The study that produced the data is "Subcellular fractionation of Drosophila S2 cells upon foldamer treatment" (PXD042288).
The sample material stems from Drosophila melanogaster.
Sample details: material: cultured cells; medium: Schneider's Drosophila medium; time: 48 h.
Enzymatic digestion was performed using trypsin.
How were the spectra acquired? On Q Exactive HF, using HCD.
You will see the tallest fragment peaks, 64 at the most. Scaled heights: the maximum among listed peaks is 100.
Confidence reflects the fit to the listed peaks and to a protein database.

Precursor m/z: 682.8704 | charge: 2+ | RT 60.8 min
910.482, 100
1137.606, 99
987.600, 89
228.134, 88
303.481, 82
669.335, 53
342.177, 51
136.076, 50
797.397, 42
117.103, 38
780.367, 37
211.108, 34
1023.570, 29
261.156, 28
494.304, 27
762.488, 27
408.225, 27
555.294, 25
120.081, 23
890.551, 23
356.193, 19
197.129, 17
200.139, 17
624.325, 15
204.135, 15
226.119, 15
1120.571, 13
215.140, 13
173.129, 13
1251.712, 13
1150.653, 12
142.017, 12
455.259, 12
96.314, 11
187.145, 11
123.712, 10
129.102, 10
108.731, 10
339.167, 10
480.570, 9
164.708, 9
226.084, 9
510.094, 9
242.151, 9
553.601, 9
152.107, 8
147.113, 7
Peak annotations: 910.482 is y(8), 1137.606 is y(10), 228.134 is b(2), 669.335 is y(6), 342.177 is b(3), 797.397 is y(7), 780.367 is y(7)-NH3, 211.108 is b(2)-NH3, 1023.570 is y(9), 261.156 is y(3), 408.225 is y(4), 555.294 is y(5), 120.081 is immonium F, 356.193 is internal QNL, 200.139 is a(2), 204.135 is y(2), 1120.571 is y(10)-NH3, 455.259 is b(4), 129.102 is y(1)-H2O, 242.151 is internal LQ, 147.113 is y(1)
Sequence: VQNLLQNFFGGK
Assignment confidence: 0.99
Formula: C63H97N17O17
Calculated mass: 1363.7248 Da
Backbone bonds with an ion: 10 of 11
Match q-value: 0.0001
Order not fixed by the main ion series: V1-Q2
Likely interfering peptide: ITYPQTLFLLR (2+), giving 215.140 is b(2), 762.488 is y(6), 890.551 is y(7), 987.600 is y(8), 1251.712 is y(10)